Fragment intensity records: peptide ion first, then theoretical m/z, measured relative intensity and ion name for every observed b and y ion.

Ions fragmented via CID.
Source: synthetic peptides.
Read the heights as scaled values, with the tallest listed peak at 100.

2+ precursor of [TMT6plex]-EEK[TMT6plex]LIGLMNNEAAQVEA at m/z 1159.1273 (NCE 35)
1) 488.255 | 2 (b2)
2) 686.917 | 3 (b8++)
3) 743.939 | 5 (b9++)
4) 800.960 | 6 (b10++)
5) 845.513 | 4 (b3)
6) 865.482 | 18 (b11++)
7) 901.000 | 26 (b12++)
8) 936.519 | 48 (b13++)
9) 945.427 | 19 (y9)
10) 958.597 | 10 (b4)
11) 1000.548 | 100 (b14++)
12) 1050.082 | 51 (b15++)
13) 1071.681 | 21 (b5)
14) 1114.604 | 49 (b16++)
15) 1128.703 | 5 (b6)
16) 1241.787 | 11 (b7)
17) 1246.573 | 2 (y12)
18) 1372.827 | 8 (b8)
19) 1486.870 | 4 (b9)
20) 1600.913 | 2 (b10)
21) 1729.956 | 3 (b11)
22) 1800.993 | 3 (b12)
23) 1872.030 | 4 (b13)

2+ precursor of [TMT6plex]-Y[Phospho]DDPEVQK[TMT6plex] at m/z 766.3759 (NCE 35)
1) 376.276 | 12 (y1)
2) 473.200 | 5 (b1)
3) 504.334 | 9 (y2)
4) 588.227 | 28 (b2)
5) 603.403 | 10 (y3)
6) 703.254 | 100 (b3)
7) 732.445 | 5 (y4)
8) 829.498 | 73 (y5)
9) 929.349 | 5 (b5)
10) 944.525 | 11 (y6)
11) 1028.417 | 3 (b6)
12) 1059.552 | 1 (y7)
13) 1156.476 | 2 (b7)

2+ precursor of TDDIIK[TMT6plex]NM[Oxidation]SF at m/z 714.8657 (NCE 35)
1) 217.082 | 2 (b2)
2) 253.118 | 2 (y2)
3) 332.109 | 25 (b3)
4) 400.154 | 8 (y3)
5) 445.193 | 28 (b4)
6) 458.271 | 1 (b6++)
7) 492.773 | 6 (y6++)
8) 514.197 | 32 (y4)
9) 515.293 | 10 (b7++)
10) 549.315 | 13 (y7++)
11) 558.277 | 27 (b5)
12) 588.810 | 50 (b8++)
13) 606.828 | 11 (y8++)
14) 632.326 | 45 (b9++)
15) 664.342 | 2 (y9++)
16) 871.455 | 100 (y5)
17) 915.535 | 78 (b6)
18) 984.539 | 51 (y6)
19) 1029.578 | 21 (b7)
20) 1097.623 | 3 (y7)
21) 1176.613 | 4 (b8)
22) 1212.650 | 1 (y8)

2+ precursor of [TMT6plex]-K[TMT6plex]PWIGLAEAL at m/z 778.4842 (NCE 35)
1) 520.836 | 13 (b5++)
2) 577.379 | 25 (b6++)
3) 587.428 | 22 (b1)
4) 612.897 | 33 (b7++)
5) 677.418 | 100 (b8++)
6) 686.408 | 1 (y7)
7) 712.937 | 80 (b9++)
8) 870.560 | 3 (b3)
9) 969.540 | 9 (y9)
10) 983.644 | 7 (b4)
11) 1040.666 | 3 (b5)
12) 1153.750 | 3 (b6)
13) 1224.787 | 3 (b7)

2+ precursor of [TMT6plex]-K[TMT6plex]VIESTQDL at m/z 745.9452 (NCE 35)
1) 464.815 | 14 (b4++)
2) 508.331 | 4 (b5++)
3) 558.855 | 8 (b6++)
4) 587.428 | 5 (b1)
5) 622.884 | 21 (b7++)
6) 680.398 | 100 (b8++)
7) 686.497 | 4 (b2)
8) 799.581 | 5 (b3)
9) 928.623 | 7 (b4)
10) 1015.655 | 3 (b5)
11) 1116.703 | 4 (b6)

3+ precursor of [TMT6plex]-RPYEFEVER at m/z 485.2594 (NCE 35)
1) 175.119 | 19 (y1)
2) 193.639 | 3 (b1++)
3) 304.162 | 4 (y2)
4) 323.697 | 3 (b3++)
5) 340.174 | 2 (y5++)
6) 386.271 | 4 (b1)
7) 388.219 | 26 (b4++)
8) 403.230 | 23 (y3)
9) 404.695 | 5 (y6++)
10) 461.753 | 9 (b5++)
11) 526.274 | 49 (b6++)
12) 532.273 | 15 (y4)
13) 534.753 | 2 (y8++)
14) 575.808 | 26 (b7++)
15) 640.330 | 100 (b8++)
16) 679.341 | 28 (y5)
17) 775.430 | 2 (b4)
18) 808.384 | 5 (y6)
19) 971.447 | 1 (y7)
20) 1051.541 | 4 (b6)
21) 1068.500 | 3 (y8)

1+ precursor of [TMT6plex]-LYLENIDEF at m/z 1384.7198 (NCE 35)
1) 506.318 | 14 (b2)
2) 619.402 | 15 (b3)
3) 748.444 | 34 (b4)
4) 862.487 | 54 (b5)
5) 879.409 | 3 (y7)
6) 975.571 | 49 (b6)
7) 1042.473 | 2 (y8)
8) 1090.598 | 100 (b7)
9) 1219.641 | 80 (b8)

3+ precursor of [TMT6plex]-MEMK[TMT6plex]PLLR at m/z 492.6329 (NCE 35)
1) 175.119 | 18 (y1)
2) 288.203 | 2 (y2)
3) 361.211 | 7 (b1)
4) 428.303 | 3 (y5++)
5) 489.779 | 1 (b4++)
6) 498.340 | 6 (y4)
7) 538.306 | 4 (b5++)
8) 558.344 | 12 (y7++)
9) 594.848 | 67 (b6++)
10) 621.294 | 4 (b3)
11) 651.390 | 100 (b7++)